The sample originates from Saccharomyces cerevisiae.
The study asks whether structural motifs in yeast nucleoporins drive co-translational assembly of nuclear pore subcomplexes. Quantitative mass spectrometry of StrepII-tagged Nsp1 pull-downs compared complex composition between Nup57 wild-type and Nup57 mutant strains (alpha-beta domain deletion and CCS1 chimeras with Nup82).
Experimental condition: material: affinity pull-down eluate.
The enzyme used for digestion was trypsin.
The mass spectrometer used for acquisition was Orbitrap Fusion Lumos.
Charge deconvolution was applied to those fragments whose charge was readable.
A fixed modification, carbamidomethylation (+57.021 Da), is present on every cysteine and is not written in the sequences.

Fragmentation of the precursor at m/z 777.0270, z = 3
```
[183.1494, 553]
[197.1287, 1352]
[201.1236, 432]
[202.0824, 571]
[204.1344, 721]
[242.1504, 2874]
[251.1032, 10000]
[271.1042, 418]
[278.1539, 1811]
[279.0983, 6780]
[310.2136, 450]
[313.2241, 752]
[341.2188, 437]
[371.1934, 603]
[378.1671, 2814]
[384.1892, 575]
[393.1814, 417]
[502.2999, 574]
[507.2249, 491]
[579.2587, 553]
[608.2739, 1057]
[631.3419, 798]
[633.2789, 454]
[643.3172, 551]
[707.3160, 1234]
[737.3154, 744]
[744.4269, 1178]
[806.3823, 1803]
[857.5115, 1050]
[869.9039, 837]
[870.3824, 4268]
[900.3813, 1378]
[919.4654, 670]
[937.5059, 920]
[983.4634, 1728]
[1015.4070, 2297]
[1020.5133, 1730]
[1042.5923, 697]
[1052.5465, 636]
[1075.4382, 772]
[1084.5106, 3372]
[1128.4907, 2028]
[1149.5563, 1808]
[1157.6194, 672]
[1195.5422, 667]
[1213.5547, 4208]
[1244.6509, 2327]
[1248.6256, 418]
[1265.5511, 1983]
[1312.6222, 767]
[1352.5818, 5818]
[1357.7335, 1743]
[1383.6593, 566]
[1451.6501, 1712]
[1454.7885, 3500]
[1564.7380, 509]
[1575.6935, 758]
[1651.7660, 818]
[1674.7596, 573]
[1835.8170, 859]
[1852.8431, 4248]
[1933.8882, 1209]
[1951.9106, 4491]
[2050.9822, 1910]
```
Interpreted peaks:
278.1539,y2 +MK
393.1814,y3 +D
507.2249,y4 +N
608.2739,y5 +T
737.3154,y6 +E
900.3813,y7 +Y
1015.4070,y8 +D
1128.4907,y9 +I
1265.5511,y10 +H
633.2789,y10++
1352.5818,y11 +S
1451.6501,y12 +V
1564.7380,y13 +L
1651.7660,y14 +S
869.9039,y15++ +S
1852.8431,y16 +N
1951.9106,y17 +V
2050.9822,y18 +V
279.0983,b2 +DY
378.1671,b3 +V
1835.8170,y16-NH3
1933.8882,y17-H2O
251.1032,a2
201.1236,int(SL)
202.0824,int(NS)
Hits:
1) DYVVNSSLVSHIDYETNDMK, firm
Chemical formula: C100H153N25O37S; Explained intensity: 53%; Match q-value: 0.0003; Organism: Saccharomyces cerevisiae; Measured neutral mass: 2328.059 Da